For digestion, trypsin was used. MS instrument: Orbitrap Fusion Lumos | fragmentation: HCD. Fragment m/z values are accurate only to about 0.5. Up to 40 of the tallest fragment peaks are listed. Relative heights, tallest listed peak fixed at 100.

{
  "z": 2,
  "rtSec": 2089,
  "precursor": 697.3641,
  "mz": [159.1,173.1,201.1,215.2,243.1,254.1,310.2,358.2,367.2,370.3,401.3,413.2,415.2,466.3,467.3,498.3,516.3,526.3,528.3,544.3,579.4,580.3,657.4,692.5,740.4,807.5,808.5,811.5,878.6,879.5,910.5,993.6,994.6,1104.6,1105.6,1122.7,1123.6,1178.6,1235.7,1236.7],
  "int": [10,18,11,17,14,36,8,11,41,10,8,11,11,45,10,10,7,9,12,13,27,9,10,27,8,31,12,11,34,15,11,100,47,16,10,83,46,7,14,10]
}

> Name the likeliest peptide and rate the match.
ASLEDADIIVGYK (99%)

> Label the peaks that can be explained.
b2+ 159.1 | b3-H2O+ 254.1 | y2+ 310.2 | y3+ 367.2 | b4+ 401.3 | y4+ 466.3 | y4+ iso1 467.3 | b5-H2O+ 498.3 | b5+ 516.3 | y5+ 579.4 | y5+ iso1 580.3 | y6+ 692.5 | y7+ 807.5 | y7+ iso1 808.5 | y8+ 878.6 | y8+ iso1 879.5 | b9-H2O+ 910.5 | y9+ 993.6 | y9+ iso1 994.6 | y10-H2O+ 1104.6 | y10+ 1122.7 | y10+ iso1 1123.6 | y11+ 1235.7 | y11+ iso1 1236.7

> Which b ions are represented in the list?
b2, b4 and b5.

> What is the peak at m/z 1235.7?
The ion at m/z 1235.7 is y11+, corresponding to the last 11 residues (LEDADIIVGYK), charge 1+.